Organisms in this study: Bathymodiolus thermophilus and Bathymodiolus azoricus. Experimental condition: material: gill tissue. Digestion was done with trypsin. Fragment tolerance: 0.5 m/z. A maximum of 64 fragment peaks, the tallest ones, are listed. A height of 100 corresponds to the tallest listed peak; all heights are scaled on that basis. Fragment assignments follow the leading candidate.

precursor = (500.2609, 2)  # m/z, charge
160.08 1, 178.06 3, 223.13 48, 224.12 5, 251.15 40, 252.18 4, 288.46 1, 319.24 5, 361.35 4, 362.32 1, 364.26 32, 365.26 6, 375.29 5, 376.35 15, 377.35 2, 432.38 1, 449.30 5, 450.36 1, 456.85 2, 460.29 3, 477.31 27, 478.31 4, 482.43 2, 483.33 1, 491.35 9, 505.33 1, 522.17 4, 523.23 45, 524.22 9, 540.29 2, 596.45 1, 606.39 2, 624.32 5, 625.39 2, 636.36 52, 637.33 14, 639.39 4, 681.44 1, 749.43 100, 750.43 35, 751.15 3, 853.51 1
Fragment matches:
319.24	y3 +GDK
376.35	y4 +G
523.23	y5 +F
636.36	y6 +I
749.43	y7 +L
375.29	y7^2+
456.85	y8^2+ +Y
251.15	b2 +SY
364.26	b3 +L
477.31	b4 +I
624.32	b5 +F
681.44	b6 +G
460.29	b4-NH3
606.39	b5-H2O
223.13	a2
449.30	a4
491.35	precursor-H2O^2+
365.26	b3 M+1
377.35	y4 M+1
478.31	b4 M+1
524.22	y5 M+1
625.39	b5 M+1
637.33	y6 M+1
750.43	y7 M+1
Best match: SYLIFGGDK
Confidence: 0.99
Modifications: none
Precursor mass error: -0.0 ppm
Matched intensity: 92%
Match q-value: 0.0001
Neutral mass: 998.507 Da